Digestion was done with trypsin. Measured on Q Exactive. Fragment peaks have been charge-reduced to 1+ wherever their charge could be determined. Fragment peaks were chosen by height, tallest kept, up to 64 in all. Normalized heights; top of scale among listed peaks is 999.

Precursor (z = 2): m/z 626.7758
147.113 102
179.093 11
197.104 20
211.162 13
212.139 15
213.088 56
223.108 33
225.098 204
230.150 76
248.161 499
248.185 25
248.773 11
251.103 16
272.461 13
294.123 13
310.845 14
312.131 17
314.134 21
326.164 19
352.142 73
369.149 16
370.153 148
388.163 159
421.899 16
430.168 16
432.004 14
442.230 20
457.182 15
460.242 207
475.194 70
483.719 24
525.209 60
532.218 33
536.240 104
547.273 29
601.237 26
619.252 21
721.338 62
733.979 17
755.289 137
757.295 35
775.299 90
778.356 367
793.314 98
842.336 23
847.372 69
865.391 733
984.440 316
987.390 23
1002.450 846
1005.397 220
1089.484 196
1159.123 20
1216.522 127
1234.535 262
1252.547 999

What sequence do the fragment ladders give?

The precursor m/z of 626.7758 at charge 2+ translates to a neutral mass of 1251.537 Da.

y ladder, read from the C-terminal end, beginning with water plus a proton (19.018):
y1 147.113: +128.095 = K
y2 248.161: +101.048 = T
y4 460.242: +212.081 = possibly D + P
y5 547.273: +87.031 = S
y7 721.338: +174.065 = possibly A + C, or S + S
y8 778.356: +57.018 = G
y9 865.391: +87.035 = S
y10 1002.450: +137.059 = H
y11 1089.484: +87.034 = S
From the last y ion to the whole peptide (MH+): 163.06 = Y

Beginning at a proton (1.007), read the b ions from the N-terminus:
b2 251.103: +250.096 = possibly C + F, or S + Y
b3 388.163: +137.060 = H
b4 475.194: +87.031 = S
b5 532.218: +57.024 = G
b6 619.252: +87.034 = S
b8 793.314: +174.062 = possibly A + C, or S + S
b10 1005.397: +212.083 = possibly D + P
From the end of the b ladder to the whole peptide (MH+, less water): 229.14 = possibly K + T

From b 619.252, y 547.273 and the neutral mass: 87.03 = S

Together the steps give YSHSGSSS[212.083 Da]TK, with each open stretch written as its mass.

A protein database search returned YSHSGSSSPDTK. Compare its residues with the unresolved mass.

PD accounts for the 212.083 gap (calc. 212.080).
Calculated mass 1251.537 Da; observed 1251.537 Da.

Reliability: secure
Fragment annotation: 147.113 y_1 +K, 248.161 y_2 +T, 460.242 y_4 +PD, 547.273 y_5 +S, 721.338 y_7 +SS, 778.356 y_8 +G, 865.391 y_9 +S, 1002.450 y_10 +H, 1089.484 y_11 +S, 251.103 b_2 +YS, 388.163 b_3 +H, 475.194 b_4 +S, 532.218 b_5 +G, 619.252 b_6 +S, 793.314 b_8 +SS, 1005.397 b_10 +PD, 230.150 y_2-18, 442.230 y_4-18, 984.440 y_10-18, 536.240 y_11-18^2, 370.153 b_3-18, 457.182 b_4-18, 601.237 b_6-18, 775.299 b_8-18, 987.390 b_10-18, 223.108 a_2, 1252.547 precursor, 197.104 int. SH-28, 213.088 int. PD, 225.098 int. SH, 294.123 int. SHS-18, 312.131 int. SHS, 314.134 int. PDT